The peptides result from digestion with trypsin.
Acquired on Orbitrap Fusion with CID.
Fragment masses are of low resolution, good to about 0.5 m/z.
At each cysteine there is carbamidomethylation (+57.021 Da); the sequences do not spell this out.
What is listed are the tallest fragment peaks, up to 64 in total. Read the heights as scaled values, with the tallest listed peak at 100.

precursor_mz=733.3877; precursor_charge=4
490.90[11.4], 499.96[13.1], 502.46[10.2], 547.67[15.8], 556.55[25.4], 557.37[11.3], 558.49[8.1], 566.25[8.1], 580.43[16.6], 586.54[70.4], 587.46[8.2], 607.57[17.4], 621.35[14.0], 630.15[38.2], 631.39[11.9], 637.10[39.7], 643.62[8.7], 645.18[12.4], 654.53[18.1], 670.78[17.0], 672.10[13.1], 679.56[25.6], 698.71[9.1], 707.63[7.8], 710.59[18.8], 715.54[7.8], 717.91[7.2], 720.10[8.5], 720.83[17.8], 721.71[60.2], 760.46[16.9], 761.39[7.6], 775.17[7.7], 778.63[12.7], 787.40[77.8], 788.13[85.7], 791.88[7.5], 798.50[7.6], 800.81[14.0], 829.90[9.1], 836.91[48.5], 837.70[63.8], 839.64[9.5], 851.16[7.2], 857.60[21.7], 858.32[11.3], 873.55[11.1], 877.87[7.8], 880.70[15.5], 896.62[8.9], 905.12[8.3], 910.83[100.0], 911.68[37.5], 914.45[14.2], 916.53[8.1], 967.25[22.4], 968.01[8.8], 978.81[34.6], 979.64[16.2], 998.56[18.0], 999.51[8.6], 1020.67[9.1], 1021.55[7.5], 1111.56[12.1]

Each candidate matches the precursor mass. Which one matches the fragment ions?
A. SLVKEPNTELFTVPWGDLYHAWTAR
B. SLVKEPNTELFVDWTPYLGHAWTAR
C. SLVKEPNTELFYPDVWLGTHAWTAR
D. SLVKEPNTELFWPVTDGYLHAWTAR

Answer: B, SLVKEPNTELFVDWTPYLGHAWTAR. Matched b and y ions stand at 17 for A, 24 for B, 16 for C and 16 for D.

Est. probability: 0.99
Fragment annotation: 499.96 -> b9^2 | 556.55 -> b10^2 | 586.54 -> y10^2 | 630.15 -> b11^2 | 637.10 -> y11^2 | 654.53 -> b6 | 679.56 -> b12^2 | 787.40 -> y13^2 | 798.50 -> y7 | 836.91 -> y14^2 | 880.70 -> b15^2 | 910.83 -> y15^2 | 967.25 -> y16^2 | 998.56 -> b9 | 999.51 -> b9 M+1 | 1111.56 -> b10